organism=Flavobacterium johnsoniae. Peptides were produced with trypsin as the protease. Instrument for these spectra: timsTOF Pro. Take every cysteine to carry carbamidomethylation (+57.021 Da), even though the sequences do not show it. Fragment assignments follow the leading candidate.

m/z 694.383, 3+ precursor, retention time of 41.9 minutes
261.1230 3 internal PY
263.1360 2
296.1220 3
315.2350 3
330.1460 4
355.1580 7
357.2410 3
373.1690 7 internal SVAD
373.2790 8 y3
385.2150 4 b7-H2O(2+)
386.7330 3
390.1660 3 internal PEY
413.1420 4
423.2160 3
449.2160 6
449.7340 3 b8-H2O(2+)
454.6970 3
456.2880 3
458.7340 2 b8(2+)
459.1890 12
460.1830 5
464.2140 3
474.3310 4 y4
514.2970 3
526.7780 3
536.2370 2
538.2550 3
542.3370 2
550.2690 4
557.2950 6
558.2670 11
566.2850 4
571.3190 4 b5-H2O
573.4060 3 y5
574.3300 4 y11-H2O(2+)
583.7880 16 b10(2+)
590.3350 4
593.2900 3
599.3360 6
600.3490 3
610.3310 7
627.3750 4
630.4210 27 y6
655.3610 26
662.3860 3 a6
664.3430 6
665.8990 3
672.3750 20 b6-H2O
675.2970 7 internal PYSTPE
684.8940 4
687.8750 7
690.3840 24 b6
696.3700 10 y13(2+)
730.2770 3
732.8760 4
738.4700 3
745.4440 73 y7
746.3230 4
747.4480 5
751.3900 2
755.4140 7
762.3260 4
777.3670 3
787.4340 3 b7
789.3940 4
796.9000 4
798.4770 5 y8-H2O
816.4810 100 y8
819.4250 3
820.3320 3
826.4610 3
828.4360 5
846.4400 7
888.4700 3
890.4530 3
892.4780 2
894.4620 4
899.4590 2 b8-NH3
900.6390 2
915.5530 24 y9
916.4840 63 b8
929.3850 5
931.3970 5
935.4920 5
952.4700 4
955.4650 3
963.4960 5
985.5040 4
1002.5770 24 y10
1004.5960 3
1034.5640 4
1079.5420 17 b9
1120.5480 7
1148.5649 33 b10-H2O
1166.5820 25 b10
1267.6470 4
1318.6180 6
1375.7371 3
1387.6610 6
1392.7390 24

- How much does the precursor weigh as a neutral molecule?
  2080.127 Da, the result of (m/z minus 1.00728) times 3.

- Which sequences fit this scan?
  {"KLPYSTPEYSVADGVTLLK": "secure"}

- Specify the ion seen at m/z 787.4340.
  The ion at m/z 787.4340 is b7, corresponding to the first 7 residues (KLPYSTP), charge 1+.